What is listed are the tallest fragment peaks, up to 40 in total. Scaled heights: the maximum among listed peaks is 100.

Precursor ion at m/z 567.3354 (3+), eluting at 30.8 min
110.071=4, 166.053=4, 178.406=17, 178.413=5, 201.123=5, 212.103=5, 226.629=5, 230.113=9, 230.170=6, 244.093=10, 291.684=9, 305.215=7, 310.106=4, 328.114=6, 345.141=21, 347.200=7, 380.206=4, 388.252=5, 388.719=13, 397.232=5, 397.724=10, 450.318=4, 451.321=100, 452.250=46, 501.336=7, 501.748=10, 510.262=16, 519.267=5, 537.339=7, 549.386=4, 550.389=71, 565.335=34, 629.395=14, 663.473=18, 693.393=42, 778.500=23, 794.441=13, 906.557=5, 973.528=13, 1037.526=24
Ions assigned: 451.321 [y1] | 550.389 [y2] | 452.250 [b1] | 693.393 [b3] | 565.335 [b2] | 1037.526 [b6] | 778.500 [y4] | 345.141 [internal TQD] | 663.473 [y3] | 629.395 [b3-CH4SO] | 794.441 [b4] | 973.528 [b6-CH4SO] | 244.093 [internal QD] | 230.113 [internal QT] | 501.336 [b2-CH4SO] | 305.215 [tag ion] | 537.339 [a2] | 906.557 [y5] | 212.103 [internal QT-H2O]
Putative peptide: (tmtpro)-M(ox)LQTQDLVK(tmtpro) - high, 99%
Share of listed intensity explained: 76%
Bond coverage: 8 of 8
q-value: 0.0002
Source protein: Delta(3,5)-Delta(2,4)-dienoyl-CoA isomerase, mitochondrial (ECH1, Q13011)
Position in protein: 301-309
Termini: one end was not made by the enzyme

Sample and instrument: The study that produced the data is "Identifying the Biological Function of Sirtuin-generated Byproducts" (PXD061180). This one is from Homo sapiens. Recorded for this sample: strain: HCT116; material: cell lysate; extract: soluble fraction after 48-58 °C heat gradient; multiplexed treatments: water control, O-acetyl-ADP-ribose, ADP-ribose, nicotinamide, NAD, AMP (1 mM each). Protein cleavage by trypsin. Instrument and fragmentation method: Orbitrap Fusion Lumos, HCD.